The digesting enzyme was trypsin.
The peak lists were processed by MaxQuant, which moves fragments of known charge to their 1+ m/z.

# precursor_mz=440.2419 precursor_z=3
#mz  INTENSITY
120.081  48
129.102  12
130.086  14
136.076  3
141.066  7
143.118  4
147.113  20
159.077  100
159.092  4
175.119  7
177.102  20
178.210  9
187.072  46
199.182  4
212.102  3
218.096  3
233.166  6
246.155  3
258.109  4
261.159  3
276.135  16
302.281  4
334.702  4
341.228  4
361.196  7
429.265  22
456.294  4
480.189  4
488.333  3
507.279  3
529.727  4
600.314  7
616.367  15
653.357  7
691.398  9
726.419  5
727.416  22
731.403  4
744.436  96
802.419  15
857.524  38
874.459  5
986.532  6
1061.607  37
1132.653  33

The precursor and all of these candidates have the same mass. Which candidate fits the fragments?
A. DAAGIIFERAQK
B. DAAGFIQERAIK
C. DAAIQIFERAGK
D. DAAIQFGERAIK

Selected: B, DAAGFIQERAIK.

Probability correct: 99%
Peak labels:
- 120.081: Imm-F
- 129.102: y1-H2O+
- 130.086: y1-NH3+
- 147.113: y1+
- 159.077: a2+
- 187.072: b2+
- 233.166: int. FI-CO
- 258.109: b3+
- 261.159: int. FI
- 276.135: int. AGF
- 341.228: int. RAI
- 429.265: y7++
- 727.416: y6-NH3+
- 744.436: y6+
- 857.524: y7+
- 1061.607: y9+
- 1132.653: y10+